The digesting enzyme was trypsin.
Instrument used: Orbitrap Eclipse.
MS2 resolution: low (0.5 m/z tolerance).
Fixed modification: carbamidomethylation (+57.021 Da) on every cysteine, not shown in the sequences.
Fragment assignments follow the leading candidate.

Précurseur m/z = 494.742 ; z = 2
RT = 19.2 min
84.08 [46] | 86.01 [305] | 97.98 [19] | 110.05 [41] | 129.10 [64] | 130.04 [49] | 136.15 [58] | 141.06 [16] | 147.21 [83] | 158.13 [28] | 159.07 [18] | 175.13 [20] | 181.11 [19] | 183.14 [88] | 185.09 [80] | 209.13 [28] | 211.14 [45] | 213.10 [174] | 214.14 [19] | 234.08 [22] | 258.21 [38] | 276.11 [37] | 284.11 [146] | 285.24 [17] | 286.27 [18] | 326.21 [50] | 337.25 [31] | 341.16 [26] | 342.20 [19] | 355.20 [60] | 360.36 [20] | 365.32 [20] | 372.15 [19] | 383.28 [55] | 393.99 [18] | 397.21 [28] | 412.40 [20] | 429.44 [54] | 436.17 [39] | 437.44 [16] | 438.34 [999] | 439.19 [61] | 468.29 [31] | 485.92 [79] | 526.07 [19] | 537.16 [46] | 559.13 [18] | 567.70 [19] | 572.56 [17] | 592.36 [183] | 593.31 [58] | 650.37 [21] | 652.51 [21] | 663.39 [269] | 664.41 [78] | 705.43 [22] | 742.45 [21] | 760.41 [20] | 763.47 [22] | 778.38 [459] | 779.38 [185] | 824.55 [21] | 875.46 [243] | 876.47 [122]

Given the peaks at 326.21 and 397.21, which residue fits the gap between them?
The spacing comes out at 71.00. That corresponds to alanine (A), residue mass 71.04.

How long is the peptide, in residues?
Its length is 9 residues.

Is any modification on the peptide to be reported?
No, none.

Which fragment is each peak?
y1-H2O: 129.10
y1: 147.21
a2: 183.14
b2: 211.14
y2-H2O: 258.21
y2: 276.11
b3: 326.21
b4: 397.21
y3: 436.17
y8++: 438.34
p-H2O++: 485.92
y5: 592.36
y5 M+1: 593.31
y6: 663.39
y6 M+1: 664.41
y7: 778.38
y7 M+1: 779.38
b8-H2O: 824.55
y8: 875.46
y8 M+1: 876.47

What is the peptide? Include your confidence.
LPDAVGCEK
Confidence: 99%
Lower-ranked matches: nothing close